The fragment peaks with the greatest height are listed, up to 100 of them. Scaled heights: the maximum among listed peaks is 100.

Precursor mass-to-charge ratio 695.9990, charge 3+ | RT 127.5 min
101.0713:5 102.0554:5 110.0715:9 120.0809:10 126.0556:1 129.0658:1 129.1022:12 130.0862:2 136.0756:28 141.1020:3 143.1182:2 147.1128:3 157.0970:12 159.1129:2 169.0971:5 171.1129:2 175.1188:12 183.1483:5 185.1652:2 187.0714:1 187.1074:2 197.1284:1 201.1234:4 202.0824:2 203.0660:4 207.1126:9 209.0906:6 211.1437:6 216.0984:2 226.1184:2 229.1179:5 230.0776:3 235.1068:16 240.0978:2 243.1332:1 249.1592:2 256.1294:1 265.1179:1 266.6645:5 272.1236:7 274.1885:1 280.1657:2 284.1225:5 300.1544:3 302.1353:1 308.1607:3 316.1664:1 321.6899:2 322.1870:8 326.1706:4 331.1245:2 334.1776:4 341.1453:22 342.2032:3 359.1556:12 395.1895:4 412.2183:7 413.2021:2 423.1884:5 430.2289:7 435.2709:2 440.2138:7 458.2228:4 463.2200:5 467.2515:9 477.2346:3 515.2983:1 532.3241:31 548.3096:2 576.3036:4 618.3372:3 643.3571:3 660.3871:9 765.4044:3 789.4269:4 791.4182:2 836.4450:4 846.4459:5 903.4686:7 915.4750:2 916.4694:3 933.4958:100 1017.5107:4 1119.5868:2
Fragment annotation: y(1) 175.1188; y(2) 322.1870; y(3) 435.2709; y(4) 532.3241; y(4)++ 266.6645; y(5) 660.3871; y(6) 789.4269; y(7) 846.4459; y(8) 903.4686; y(9) 1017.5107; b(2) 235.1068; b(3) 334.1776; b(4) 463.2200; b(5) 576.3036; y(4)-NH3 515.2983; y(5)-NH3 643.3571; b(3)-H2O 316.1664; a(2) 207.1126; a(5) 548.3096; int AVE 300.1544; int TND 331.1245; int VEL 342.2032; Q immonium 101.0713; E immonium 102.0554; F immonium 120.0809; Y immonium 136.0756
Best hit: YAVELYTNDNGGEQPLFR
Match confidence: 99%
Also possible: nothing close
Modified residues: none
Mass error: -2.5 ppm
Bond coverage: 13 of 17
Measured neutral mass: 2084.975 Da
Order not shown by the fragments: Y1-A2, Y6-D9
Apparently also in the isolation window: GVDSVPAFAC[Carbamidomethyl]LVR, 2+, precursor 695.86. Ions: b(2) 157.0970; b(3) 272.1236; y(2) 274.1885; b(4) 359.1556; b(5) 458.2228; y(5) 618.3372; y(6) 765.4044; y(7) 836.4450; y(8) 933.4958

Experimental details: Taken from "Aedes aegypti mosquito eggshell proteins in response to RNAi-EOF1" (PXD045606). Source species: Aedes aegypti aegypti. Recorded for this sample: material: eggshell from mature ovarian follicles; extract: 6 M guanidine hydrochloride extraction, gel band; time: 4 days after blood meal. Protein cleavage by trypsin. Source instrument: Q Exactive Plus.